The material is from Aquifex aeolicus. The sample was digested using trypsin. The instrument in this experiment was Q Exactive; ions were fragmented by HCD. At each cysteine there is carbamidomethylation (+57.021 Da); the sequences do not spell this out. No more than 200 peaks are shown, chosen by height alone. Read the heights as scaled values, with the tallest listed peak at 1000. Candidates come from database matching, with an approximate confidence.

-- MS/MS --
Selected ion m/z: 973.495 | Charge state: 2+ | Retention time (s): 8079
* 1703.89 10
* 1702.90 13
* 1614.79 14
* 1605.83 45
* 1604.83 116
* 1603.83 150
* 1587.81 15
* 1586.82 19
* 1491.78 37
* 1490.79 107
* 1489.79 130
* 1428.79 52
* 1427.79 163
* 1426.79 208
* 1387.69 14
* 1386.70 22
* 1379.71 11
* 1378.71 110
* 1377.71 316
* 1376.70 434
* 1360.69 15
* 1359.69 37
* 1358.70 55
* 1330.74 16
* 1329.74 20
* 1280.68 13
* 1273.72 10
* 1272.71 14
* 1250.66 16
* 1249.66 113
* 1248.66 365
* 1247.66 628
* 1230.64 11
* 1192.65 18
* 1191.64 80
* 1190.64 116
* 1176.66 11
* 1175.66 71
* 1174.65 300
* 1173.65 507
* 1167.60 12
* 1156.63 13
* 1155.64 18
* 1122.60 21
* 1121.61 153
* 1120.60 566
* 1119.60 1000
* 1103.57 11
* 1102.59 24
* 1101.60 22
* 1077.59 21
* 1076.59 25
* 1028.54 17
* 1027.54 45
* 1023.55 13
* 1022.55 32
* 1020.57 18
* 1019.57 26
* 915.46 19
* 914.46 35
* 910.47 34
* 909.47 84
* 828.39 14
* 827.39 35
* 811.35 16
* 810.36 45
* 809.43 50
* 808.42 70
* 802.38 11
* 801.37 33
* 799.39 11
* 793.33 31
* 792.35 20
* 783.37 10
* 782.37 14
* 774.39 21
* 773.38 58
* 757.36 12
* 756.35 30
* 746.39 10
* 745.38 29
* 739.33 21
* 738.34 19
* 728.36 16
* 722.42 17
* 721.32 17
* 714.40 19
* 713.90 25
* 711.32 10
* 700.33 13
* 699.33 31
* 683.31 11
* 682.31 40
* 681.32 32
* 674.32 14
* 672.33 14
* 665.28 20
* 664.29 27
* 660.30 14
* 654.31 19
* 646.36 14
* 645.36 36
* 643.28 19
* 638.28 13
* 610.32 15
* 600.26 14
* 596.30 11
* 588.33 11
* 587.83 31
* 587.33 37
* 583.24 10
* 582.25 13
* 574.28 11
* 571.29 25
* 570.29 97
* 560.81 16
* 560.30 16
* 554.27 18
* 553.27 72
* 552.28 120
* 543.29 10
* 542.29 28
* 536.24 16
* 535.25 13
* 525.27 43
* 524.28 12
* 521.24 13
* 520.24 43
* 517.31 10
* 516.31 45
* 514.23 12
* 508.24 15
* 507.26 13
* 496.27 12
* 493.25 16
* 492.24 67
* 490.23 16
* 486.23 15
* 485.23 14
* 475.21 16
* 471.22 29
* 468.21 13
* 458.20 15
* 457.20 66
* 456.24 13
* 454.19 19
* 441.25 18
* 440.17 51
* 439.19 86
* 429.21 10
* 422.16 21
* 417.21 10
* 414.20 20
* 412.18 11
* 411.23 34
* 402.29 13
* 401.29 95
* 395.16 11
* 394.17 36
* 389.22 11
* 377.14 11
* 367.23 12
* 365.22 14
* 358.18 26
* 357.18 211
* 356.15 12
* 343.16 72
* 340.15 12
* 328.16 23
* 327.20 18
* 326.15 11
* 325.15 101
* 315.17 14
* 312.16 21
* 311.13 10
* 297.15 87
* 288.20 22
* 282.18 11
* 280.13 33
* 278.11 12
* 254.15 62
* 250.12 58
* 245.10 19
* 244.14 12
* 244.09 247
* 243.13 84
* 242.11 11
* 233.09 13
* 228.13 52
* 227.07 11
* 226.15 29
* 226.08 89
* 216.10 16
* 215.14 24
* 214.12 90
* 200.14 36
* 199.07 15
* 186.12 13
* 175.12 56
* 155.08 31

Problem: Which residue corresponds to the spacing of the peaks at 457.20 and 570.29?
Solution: The gap is 113.09, which matches leucine or isoleucine (L/I), residue mass 113.08.

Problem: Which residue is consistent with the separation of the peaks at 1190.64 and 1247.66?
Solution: Between the peaks lies a gap of 57.02, matching glycine (G), for which the residue mass is 57.02.

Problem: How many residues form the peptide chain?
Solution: Length: 17 residues.

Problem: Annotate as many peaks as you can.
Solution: y1+ at 175.12 | y2+ at 288.20 | y3+ at 401.29 | y4+ at 516.31 | y5+ at 645.36 | y6+ at 808.42 | y7+ at 909.47 | y8+ at 1022.55 | y9+ at 1119.60 | y9++ at 560.30 | y10+ at 1190.64 | y11+ at 1247.66 | y12+ at 1376.70 | y13+ at 1489.79 | y14+ at 1603.83 | y15+ at 1702.90 | b2+ at 244.09 | b3+ at 343.16 | b4+ at 457.20 | b5+ at 570.29 | b6+ at 699.33 | b7+ at 756.35 | b8+ at 827.39 | y9-H2O+ at 1101.60 | y11-NH3+ at 1230.64 | y12-H2O+ at 1358.70 | b2-H2O+ at 226.08 | b2-NH3+ at 227.07 | b3-H2O+ at 325.15 | b4-H2O+ at 439.19 | b4-NH3+ at 440.17 | b5-H2O+ at 552.28 | b6-H2O+ at 681.32 | b6-NH3+ at 682.31 | b7-H2O+ at 738.34 | b7-NH3+ at 739.33 | b8-NH3+ at 810.36 | a2+ at 216.10 | a3+ at 315.17 | a4+ at 429.21 | a5+ at 542.29 | a7+ at 728.36 | a8+ at 799.39 | internal NV-CO at 186.12 | internal NL-CO at 200.14 | internal NV at 214.12 | internal LT at 215.14 | internal NL at 228.13 | internal APL at 282.18 | internal VNL at 327.20 | internal NVN at 328.16 | internal NLEG at 414.20 | internal NVNL at 441.25 | internal VNLE at 456.24 | b2+ iso1 at 245.10 | b3-H2O+ iso1 at 326.15 | y3+ iso1 at 402.29 | y4+ iso1 at 517.31 | a5+ iso1 at 543.29 | y9++ iso1 at 560.81 | b5+ iso1 at 571.29 | y5+ iso1 at 646.36 | b6-NH3+ iso1 at 683.31 | b6+ iso1 at 700.33 | b7+ iso1 at 757.36 | b8+ iso1 at 828.39 | y7+ iso1 at 910.47 | y8+ iso1 at 1023.55 | y9+ iso1 at 1120.60 | y9+ iso2 at 1121.61 | y10+ iso1 at 1191.64 | y10+ iso2 at 1192.65 | y11+ iso1 at 1248.66 | y11+ iso2 at 1249.66 | y11+ iso3 at 1250.66 | y12-H2O+ iso1 at 1359.69 | y12-H2O+ iso2 at 1360.69 | y12+ iso1 at 1377.71 | y12+ iso2 at 1378.71 | y12+ iso3 at 1379.71 | y13+ iso1 at 1490.79 | y13+ iso2 at 1491.78 | y14+ iso1 at 1604.83 | y14+ iso2 at 1605.83

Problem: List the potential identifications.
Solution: ENVNLEGAPLTYEDLLR (secure, 99%)
Probably mixed in: IENYPGVPGPLSGYELLK (2+), giving b2+ at 243.13 | b3+ at 357.18 | b4+ at 520.24 | b6+ at 674.32 | b7+ at 773.38 | y9+ at 1019.57 | y10+ at 1076.59 | y11+ at 1173.65 | y12+ at 1272.71 | y13+ at 1329.74 | y14+ at 1426.79 | y16+ at 1703.89